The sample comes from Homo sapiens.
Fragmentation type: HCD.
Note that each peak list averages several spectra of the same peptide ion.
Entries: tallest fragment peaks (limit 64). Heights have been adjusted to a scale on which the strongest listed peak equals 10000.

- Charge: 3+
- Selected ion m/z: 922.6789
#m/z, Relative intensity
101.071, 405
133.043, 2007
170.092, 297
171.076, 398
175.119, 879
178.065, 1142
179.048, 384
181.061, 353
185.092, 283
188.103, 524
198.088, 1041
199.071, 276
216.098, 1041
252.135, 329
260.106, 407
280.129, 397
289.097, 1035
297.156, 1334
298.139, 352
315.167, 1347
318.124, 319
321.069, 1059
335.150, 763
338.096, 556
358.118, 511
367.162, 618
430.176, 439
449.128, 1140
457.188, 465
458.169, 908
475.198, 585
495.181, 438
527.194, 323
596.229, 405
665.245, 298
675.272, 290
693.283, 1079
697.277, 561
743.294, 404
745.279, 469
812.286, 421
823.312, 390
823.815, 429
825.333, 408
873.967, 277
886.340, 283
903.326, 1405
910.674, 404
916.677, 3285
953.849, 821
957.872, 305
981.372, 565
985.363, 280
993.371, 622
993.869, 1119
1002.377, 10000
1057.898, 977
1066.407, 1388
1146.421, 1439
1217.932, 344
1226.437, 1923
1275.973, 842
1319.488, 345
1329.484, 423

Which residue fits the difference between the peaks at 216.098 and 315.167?
They sit 99.069 apart, and that matches valine (V) (residue mass 99.068).

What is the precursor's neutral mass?
2765.015 Da [(m/z − 1.00728) × 3].

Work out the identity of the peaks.
175.119	y1 +R
335.150	y2 +C(+57.02)
495.181	y3 +C(+57.02)
596.229	y4 +T
697.277	y5 +T
825.333	y6 +Q
985.363	y7 +C(+57.02)
1329.484	y10 +PSC(+57.02)
665.245	y10^2
743.294	y11^2 +R
823.312	y12^2 +C(+57.02)
903.326	y13^2 +C(+57.02)
953.849	y14^2 +T
1002.377	y15^2 +P
1066.407	y16^2 +Q
1146.421	y17^2 +C(+57.02)
1226.437	y18^2 +C(+57.02)
1275.973	y19^2 +V
1319.488	y20^2 +S
216.098	b2 +QS
315.167	b3 +V
475.198	b4 +C(+57.02)
318.124	y2-17
993.371	y15-18^2
993.869	y15-17^2
1057.898	y16-17^2
1217.932	y18-17^2
198.088	b2-18
199.071	b2-17
297.156	b3-18
298.139	b3-17
457.188	b4-18
458.169	b4-17
745.279	b6-18
101.071	a1
188.103	a2
916.677	parent-18^3
185.092	internal-PS
260.106	internal-VC(+57.02)
289.097	internal-C(+57.02)Q
321.069	internal-C(+57.02)C(+57.02)
449.128	internal-C(+57.02)C(+57.02)Q
675.272	internal-PTC(+57.02)C(+57.02)R
133.043	imm(C(cam))
823.815	y12^2+i

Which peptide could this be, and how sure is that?
QSVC(+57.02)C(+57.02)QPTC(+57.02)C(+57.02)RPSC(+57.02)C(+57.02)QTTC(+57.02)C(+57.02)R - almost certain, 99%

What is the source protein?
Keratin-associated protein 4-12 (KRTAP4-12, Q9BQ66), residues 52 to 72.